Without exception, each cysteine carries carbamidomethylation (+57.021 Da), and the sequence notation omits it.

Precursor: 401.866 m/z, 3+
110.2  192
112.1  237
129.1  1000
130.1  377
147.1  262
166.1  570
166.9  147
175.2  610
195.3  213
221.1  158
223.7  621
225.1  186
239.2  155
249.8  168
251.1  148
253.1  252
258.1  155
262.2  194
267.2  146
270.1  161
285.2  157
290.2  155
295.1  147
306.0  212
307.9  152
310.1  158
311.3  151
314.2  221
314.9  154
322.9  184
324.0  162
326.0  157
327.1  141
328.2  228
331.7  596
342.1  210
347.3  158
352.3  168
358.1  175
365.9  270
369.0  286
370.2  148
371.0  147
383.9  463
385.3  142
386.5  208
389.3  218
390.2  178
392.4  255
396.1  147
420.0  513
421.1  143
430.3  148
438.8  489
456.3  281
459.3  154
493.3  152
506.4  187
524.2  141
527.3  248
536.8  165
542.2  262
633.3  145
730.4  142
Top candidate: NGRVDSEDRR
Match confidence: very strong
Chemical formula: C45H78N20O19
Calculated mass: 1202.5752 Da
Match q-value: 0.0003
From protein: Ubiquitin carboxyl-terminal hydrolase 39 (Usp39, Q3TIX9)
Protein's organism: Mus musculus
Order not fixed by the main ion series: N1-R3, S6-E7
Fragment matches: y3^2 223.7; y1 175.2; y5^2 331.7; y2^2 166.1; y7^2 438.8; b5 542.2; b3 328.2; y6^2 389.3; parent-18^3 396.1

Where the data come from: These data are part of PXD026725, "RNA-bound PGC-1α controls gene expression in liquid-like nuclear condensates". The biological source of the sample is Mus musculus. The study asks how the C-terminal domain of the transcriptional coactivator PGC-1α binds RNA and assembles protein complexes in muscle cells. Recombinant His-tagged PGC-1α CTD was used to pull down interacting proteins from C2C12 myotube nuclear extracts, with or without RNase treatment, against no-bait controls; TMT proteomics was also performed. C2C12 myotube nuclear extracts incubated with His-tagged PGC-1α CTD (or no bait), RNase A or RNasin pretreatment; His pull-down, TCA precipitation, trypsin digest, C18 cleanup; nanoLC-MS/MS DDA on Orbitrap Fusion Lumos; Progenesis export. The protease here was trypsin. Fragments were measured at unit resolution, so match them within 0.5 m/z.